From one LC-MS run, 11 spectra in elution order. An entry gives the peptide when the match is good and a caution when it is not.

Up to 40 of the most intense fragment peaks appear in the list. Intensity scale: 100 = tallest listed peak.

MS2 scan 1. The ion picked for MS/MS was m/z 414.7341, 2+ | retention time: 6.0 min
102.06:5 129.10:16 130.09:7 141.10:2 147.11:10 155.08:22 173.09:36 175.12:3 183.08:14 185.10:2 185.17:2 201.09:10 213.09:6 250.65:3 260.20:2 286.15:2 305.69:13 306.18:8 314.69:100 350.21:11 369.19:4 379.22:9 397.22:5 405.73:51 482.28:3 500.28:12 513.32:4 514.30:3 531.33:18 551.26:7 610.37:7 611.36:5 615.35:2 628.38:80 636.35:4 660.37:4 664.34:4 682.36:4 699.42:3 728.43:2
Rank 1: EAPDRLK
Confidence: 0.90
Other candidates: none in contention
Intensity explained: 85%
Bonds covered: 5 of 6
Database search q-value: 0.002
Protein match: Recombination-associated protein RdgC (C3Y92_15500, A0A4P6HRP3)
Precursor neutral mass: 827.454 Da
Interpreted peaks: 102.06: a1; 129.10: y1-H2O; 130.09: y1-NH3; 147.11: y1; 173.09: a2; 183.08: b2-H2O; 201.09: b2; 213.09: int. PD; 260.20: y2; 305.69: y5-H2O^2; 306.18: y5-NH3^2; 314.69: y5^2; 350.21: y6^2; 369.19: int. PDR; 405.73: p-H2O^2; 482.28: int. PDRL; 513.32: y4-H2O; 514.30: y4-NH3; 531.33: y4; 551.26: b5-H2O; 610.37: y5-H2O; 611.36: y5-NH3; 628.38: y5; 664.34: b6-H2O; 682.36: b6; 699.42: y6

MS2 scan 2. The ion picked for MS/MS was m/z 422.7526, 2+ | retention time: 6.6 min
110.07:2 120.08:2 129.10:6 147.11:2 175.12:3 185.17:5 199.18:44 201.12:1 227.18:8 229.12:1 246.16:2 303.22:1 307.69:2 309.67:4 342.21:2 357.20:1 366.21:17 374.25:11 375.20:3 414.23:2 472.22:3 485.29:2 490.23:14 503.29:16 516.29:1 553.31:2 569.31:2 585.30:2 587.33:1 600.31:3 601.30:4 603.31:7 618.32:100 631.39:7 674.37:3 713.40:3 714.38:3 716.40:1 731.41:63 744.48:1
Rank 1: ILDEARK
Confidence: 0.98
Other candidates: none in contention
Intensity explained: 83%
Bonds covered: 6 of 6
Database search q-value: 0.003
Protein match: Ribonuclease Y (rny, A0A4P6HP30)
Precursor neutral mass: 843.491 Da
Interpreted peaks: 129.10: y1-H2O; 147.11: y1; 199.18: a2; 201.12: int. LD-CO; 227.18: b2; 229.12: int. LD; 303.22: y2; 309.67: y5^2; 342.21: b3; 357.20: y6-H2O^2; 366.21: y6^2; 374.25: y3; 472.22: int. DEAR; 485.29: y4-H2O; 503.29: y4; 600.31: y5-H2O; 601.30: y5-NH3; 618.32: y5; 713.40: y6-H2O; 714.38: y6-NH3; 731.41: y6

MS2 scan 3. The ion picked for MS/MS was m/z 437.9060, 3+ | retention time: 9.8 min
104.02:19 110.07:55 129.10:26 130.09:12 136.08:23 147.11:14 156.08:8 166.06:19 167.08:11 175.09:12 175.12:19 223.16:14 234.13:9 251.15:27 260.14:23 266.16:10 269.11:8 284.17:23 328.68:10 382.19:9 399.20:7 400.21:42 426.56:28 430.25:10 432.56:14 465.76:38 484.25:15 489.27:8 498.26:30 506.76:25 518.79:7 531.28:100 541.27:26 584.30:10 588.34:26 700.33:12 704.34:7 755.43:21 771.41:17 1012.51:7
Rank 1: LHMAATADAVRR
Confidence: 0.85
Other candidates: none in contention
Intensity explained: 41%
Bonds covered: 5 of 11
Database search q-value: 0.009
Protein match: Alpha-amylase/alpha-mannosidase (C3Y92_19115, A0A4P6HQ37)
Precursor neutral mass: 1310.696 Da
Interpreted peaks: 110.07: imm(H); 175.12: y1; 223.16: a2; 251.15: b2; 382.19: b3; 400.21: y11^3; 430.25: y8^2; 465.76: y9^2; 531.28: y10^2; 771.41: y7-NH3

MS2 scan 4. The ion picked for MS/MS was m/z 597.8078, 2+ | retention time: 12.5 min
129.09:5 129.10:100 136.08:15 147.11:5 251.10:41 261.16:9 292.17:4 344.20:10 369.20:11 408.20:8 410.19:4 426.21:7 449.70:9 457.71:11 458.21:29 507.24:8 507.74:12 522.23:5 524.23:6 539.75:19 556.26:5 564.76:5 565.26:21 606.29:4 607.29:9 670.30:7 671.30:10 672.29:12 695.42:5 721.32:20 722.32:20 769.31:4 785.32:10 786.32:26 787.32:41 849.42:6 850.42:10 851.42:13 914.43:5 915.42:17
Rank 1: no reliable match
Precursor neutral mass: 1193.601 Da

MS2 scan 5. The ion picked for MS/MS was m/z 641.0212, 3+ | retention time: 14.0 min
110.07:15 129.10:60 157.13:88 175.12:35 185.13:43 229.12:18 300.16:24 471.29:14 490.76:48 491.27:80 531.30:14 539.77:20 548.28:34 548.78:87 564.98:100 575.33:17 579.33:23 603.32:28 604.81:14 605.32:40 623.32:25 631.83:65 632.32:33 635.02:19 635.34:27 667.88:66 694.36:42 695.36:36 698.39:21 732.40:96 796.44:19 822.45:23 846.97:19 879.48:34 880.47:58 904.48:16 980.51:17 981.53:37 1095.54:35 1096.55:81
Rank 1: LDTKEGQHAAAIAANVRR
Confidence: 0.90
Other candidates: none in contention
Intensity explained: 32%
Bonds covered: 8 of 17
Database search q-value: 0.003
Protein match: DNA-directed RNA polymerase subunit beta (rpoB, A0A4P6HLU9)
Precursor neutral mass: 1920.042 Da
Interpreted peaks: 110.07: imm(H); 175.12: y1; 229.12: b2; 471.29: y9^2; 531.30: y15^3; 564.98: y16^3; 575.33: y11^2; 603.32: y17^3; 635.02: p-H2O^3; 635.34: p-NH3^3; 667.88: y13^2; 732.40: y14^2; 796.44: y15^2; 846.97: y16^2; 904.48: y17^2

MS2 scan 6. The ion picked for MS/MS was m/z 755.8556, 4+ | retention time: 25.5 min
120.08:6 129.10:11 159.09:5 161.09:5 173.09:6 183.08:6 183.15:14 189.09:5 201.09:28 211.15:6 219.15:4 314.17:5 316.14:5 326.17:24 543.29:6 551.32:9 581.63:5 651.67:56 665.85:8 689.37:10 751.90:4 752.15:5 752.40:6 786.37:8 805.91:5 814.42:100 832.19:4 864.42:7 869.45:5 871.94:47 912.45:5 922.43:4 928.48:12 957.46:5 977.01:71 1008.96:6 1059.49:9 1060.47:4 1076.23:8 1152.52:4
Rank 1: not identified
Precursor neutral mass: 3019.393 Da

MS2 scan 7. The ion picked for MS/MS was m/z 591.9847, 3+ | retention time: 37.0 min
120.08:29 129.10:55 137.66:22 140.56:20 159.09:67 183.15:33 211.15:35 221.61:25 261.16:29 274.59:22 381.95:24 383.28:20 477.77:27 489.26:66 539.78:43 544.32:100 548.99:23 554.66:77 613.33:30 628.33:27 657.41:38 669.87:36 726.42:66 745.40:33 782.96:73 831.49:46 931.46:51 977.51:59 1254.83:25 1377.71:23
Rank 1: KGPDYIDAAWLGLAAGR
Confidence: 0.60
Other candidates: none in contention
Precursor neutral mass: 1772.932 Da
Interpreted peaks: 159.09: imm(W); 544.32: y6; 657.41: y7; 931.46: b9

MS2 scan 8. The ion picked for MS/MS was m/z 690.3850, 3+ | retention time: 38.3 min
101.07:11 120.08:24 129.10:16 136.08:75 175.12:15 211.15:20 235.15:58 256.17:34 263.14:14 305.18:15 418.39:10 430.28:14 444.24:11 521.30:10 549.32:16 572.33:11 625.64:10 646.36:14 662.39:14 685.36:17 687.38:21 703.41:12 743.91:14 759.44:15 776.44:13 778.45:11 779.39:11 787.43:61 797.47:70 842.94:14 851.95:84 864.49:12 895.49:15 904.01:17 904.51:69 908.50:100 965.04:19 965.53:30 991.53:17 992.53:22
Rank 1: YVANRFLTLSQNLLMSAK
Confidence: 0.90
Other candidates: none in contention
Intensity explained: 41%
Bonds covered: 9 of 17
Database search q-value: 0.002
Protein match: Glycosyl transferase family 2 (C3Y92_01680, A0A4P6HLS6)
Precursor neutral mass: 2068.133 Da
Interpreted peaks: 101.07: imm(Q); 120.08: imm(F); 129.10: y1-H2O; 136.08: imm(Y); 235.15: a2; 263.14: b2; 305.18: y3; 444.24: y8-NH3^2; 549.32: y5; 662.39: y6; 776.44: y7; 864.49: b7; 895.49: y16-NH3^2; 904.01: y16^2; 904.51: y8; 965.53: b8; 991.53: y9

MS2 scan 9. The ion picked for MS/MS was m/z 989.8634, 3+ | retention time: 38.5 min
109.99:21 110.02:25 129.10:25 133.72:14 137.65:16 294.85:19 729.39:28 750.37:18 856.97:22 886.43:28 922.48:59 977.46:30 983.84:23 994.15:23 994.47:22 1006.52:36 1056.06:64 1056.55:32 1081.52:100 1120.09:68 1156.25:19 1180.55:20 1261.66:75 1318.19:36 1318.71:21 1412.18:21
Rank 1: IVREEMDRSGALEILMPAVQPADLWK
Confidence: 0.60
Other candidates: none in contention
Precursor neutral mass: 2966.568 Da
Interpreted peaks: 129.10: y1-H2O; 729.39: y6; 856.97: b15^2; 922.48: b16^2; 983.84: p-H2O^3; 1006.52: b18^2; 1056.06: b19^2; 1120.09: b20^2; 1261.66: b23^2; 1318.19: b24^2

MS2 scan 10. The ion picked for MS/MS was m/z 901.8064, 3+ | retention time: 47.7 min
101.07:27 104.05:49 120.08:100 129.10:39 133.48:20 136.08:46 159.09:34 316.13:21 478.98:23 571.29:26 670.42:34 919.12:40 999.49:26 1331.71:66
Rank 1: AAWELIFEGINQPNGYTEPILTAR
Confidence: 0.60
Other candidates: none in contention
Precursor neutral mass: 2702.397 Da
Interpreted peaks: 101.07: imm(Q); 120.08: imm(F); 136.08: imm(Y); 159.09: imm(W); 316.13: int. WE; 571.29: b5; 670.42: y6; 999.49: b9-H2O; 1331.71: y12

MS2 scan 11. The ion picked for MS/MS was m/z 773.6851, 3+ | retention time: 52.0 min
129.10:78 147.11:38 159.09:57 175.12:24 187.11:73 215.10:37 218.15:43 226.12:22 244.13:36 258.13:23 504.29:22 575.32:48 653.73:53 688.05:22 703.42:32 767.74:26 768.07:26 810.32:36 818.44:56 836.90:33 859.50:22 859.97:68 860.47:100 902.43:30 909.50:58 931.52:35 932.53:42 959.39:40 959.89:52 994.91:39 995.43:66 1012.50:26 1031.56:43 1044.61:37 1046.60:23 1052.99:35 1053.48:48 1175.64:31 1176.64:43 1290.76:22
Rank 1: unidentified
Precursor neutral mass: 2318.033 Da

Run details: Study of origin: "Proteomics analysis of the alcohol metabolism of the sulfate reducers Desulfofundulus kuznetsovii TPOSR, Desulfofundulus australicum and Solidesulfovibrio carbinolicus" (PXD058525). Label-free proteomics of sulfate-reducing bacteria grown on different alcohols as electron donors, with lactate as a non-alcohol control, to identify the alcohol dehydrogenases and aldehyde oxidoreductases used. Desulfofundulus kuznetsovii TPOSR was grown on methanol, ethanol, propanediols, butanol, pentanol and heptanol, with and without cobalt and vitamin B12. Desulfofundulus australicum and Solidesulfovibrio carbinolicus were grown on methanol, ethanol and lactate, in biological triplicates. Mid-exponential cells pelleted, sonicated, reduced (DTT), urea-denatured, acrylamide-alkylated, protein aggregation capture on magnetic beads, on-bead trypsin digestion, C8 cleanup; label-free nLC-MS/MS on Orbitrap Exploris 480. Recorded for this sample: material: cells; genotype: wild type; treatment: electron donor: ethanol; dose: 20 mM; medium: sulfate basal medium with cobalt and vitamin B12; time: mid-exponential phase. Proteolysis was carried out with trypsin. Setup: Orbitrap Exploris 480, HCD.